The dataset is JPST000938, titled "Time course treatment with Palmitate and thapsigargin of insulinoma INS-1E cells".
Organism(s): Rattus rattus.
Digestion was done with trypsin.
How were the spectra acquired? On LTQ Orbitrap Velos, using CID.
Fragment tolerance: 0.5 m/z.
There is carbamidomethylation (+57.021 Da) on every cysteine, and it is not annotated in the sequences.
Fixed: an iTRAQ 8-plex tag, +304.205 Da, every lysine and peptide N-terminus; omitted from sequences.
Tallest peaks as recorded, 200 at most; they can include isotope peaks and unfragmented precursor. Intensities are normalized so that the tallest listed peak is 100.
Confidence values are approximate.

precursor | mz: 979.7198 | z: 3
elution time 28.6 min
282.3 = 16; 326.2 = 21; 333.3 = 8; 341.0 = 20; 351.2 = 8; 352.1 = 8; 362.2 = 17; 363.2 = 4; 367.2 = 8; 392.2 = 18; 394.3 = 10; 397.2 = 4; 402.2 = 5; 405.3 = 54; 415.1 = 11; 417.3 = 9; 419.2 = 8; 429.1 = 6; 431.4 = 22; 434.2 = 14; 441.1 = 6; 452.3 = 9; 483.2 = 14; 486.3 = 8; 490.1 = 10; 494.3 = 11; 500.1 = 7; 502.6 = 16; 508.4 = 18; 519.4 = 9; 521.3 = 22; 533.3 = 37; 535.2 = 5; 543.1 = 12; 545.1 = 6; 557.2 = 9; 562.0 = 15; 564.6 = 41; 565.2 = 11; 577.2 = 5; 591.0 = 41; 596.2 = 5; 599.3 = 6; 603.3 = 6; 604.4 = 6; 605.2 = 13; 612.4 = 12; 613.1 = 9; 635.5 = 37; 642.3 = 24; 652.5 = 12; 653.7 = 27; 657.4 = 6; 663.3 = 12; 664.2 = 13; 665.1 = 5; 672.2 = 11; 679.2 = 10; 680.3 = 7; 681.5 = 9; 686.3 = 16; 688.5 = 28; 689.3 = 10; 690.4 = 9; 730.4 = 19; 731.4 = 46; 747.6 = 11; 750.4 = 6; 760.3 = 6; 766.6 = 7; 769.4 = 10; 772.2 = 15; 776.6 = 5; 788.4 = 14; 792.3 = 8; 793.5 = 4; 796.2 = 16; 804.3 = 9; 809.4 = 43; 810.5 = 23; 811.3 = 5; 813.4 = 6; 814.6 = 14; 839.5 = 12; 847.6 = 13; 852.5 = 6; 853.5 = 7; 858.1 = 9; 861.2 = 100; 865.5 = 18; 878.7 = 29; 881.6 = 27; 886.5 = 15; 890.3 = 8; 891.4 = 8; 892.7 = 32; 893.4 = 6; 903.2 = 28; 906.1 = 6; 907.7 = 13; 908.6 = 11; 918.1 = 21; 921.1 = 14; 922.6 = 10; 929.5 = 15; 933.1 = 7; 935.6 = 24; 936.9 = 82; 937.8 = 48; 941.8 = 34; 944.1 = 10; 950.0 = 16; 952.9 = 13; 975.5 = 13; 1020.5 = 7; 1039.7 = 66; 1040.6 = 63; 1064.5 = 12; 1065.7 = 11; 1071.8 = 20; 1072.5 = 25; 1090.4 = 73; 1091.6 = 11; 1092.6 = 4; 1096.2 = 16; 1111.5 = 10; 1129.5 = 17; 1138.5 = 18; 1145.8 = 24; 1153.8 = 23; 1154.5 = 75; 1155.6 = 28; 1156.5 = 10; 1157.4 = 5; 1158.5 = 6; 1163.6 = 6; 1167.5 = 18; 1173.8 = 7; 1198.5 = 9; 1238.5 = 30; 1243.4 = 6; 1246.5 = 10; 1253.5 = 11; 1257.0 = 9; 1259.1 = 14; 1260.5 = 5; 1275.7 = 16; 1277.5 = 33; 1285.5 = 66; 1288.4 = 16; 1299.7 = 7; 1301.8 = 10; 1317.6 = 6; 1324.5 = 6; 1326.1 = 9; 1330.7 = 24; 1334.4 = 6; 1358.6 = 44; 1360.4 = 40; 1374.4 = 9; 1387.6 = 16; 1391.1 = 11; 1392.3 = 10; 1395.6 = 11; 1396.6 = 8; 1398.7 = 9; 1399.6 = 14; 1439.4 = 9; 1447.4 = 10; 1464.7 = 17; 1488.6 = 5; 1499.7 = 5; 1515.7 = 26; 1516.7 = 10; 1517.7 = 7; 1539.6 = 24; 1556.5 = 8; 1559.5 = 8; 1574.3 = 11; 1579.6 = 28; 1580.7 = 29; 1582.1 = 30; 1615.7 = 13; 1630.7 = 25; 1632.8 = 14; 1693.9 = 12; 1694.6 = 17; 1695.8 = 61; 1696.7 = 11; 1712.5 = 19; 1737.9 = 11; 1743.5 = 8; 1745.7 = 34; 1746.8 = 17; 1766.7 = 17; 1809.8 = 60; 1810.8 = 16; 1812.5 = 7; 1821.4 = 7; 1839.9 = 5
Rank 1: GGM[Oxidation]NDEDDFYDDDM[Oxidation]GDGGGGSYRR
Confidence: 90%
Molecular formula: C110[13C]7H169N34[15N]O50S2; Calculated mass: 2936.1404 Da; Matched intensity: 16%; Bond coverage: 11 of 23; Protein match: Zinc finger CCCH-type containing 4 (Zc3h4, A0A8I6G746); Position in protein: 354-377
Fragment assignments:
m/z 405.3: y8++
m/z 419.2: b2
m/z 494.3: y3
m/z 652.5: a4
m/z 809.4: y8
m/z 810.5: y8 M+1
m/z 892.7: y16++
m/z 950.0: y17++
m/z 1111.5: y11-NH3
m/z 1129.5: y20++
m/z 1154.5: b8
m/z 1155.6: b8 M+1
m/z 1243.4: y12
m/z 1288.4: y23++
m/z 1358.6: y13
m/z 1464.7: b10
m/z 1579.6: b11
m/z 1580.7: b11 M+1
m/z 1809.8: b13
m/z 1810.8: b13 M+1